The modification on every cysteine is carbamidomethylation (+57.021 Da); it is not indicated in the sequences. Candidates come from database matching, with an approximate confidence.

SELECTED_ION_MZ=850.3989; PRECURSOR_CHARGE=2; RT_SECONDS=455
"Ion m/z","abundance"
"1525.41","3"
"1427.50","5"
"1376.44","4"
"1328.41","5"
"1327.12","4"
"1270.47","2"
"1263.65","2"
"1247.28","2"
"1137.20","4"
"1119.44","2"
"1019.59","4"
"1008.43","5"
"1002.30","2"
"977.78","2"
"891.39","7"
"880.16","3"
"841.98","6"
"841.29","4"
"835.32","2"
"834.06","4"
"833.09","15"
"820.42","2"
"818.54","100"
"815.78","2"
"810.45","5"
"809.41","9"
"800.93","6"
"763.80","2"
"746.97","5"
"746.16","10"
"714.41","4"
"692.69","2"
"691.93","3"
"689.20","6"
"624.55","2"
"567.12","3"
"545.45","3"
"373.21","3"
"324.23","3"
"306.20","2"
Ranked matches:
* AHDENNQAKM[Oxidation]GDVVR [0.99]
Bond coverage: 10 of 14 | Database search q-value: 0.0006 | From protein: Small ribosomal subunit protein uS17 (rpsQ, A0A2T5IP95) | Protein's organism: Trichococcus patagoniensis | Residues whose order the peaks leave open: A1-H2, G11-D12, V13-R15
Peaks accounted for: b3-H2O+ 306.20 | b3+ 324.23 | y3+ 373.21 | y5+ 545.45 | b5+ 567.12 | y11++ 624.55 | y13++ 746.16 | b7+ 809.41 | b7+ isotope 810.45 | y7+ 820.42 | p-H2O++ 841.29 | b8+ 880.16 | y8+ 891.39 | b9+ 1008.43 | y9+ 1019.59 | y12+ 1376.44

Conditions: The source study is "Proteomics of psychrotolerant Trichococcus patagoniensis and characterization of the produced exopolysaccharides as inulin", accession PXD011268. Origin (species): Trichococcus patagoniensis. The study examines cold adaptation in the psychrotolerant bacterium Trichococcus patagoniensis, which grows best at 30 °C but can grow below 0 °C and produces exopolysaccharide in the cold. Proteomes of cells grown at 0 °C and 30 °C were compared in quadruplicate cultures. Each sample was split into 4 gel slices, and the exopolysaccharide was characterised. Sample details: strain: DSM 18806T; material: cells; treatment: growth at 30 °C; extract: French press lysate, in-gel tryptic digest; fraction: gel slice d. Protein cleavage by trypsin. How were the spectra acquired? On LTQ Orbitrap, using CID. Fragments were measured at unit resolution, so match them within 0.5 m/z.